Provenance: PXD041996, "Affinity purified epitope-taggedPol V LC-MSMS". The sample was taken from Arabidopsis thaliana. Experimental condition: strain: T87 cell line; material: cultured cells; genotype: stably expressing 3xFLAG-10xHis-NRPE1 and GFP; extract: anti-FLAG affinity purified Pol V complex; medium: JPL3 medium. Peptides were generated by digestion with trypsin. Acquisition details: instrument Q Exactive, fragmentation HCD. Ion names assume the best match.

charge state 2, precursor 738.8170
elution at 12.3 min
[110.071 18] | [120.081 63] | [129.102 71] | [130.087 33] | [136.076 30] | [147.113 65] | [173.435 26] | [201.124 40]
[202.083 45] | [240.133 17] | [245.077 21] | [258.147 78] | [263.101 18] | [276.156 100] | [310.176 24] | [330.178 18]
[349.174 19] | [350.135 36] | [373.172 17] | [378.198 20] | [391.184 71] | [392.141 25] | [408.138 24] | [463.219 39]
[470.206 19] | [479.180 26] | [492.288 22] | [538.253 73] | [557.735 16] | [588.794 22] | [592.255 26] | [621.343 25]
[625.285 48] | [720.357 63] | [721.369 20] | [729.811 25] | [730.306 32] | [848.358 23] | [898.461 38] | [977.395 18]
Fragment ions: 147.113: y1+ +K, 310.176: y2+ +Y, 470.206: y3+ +C(cam), 848.358: y7+, 977.395: y8+ +E, 557.735: y9++ +H, 129.102: y1-H2O+, 130.087: y1-NH3+, 350.135: b6-NH3++, 729.811: p-H2O++, 730.306: p-NH3++, 110.071: immonium H, 120.081: immonium F, 136.076: immonium Y
Candidates:
#1 QFSHESGSFC(cam)YK [high, 99%]
Molecular formula: C65H89N17O21S | Calculated mass: 1475.6140 Da | Explained intensity: 33% | Bond coverage: 6 of 11 | Residues whose order the peaks leave open: Q1-S3, S6-F9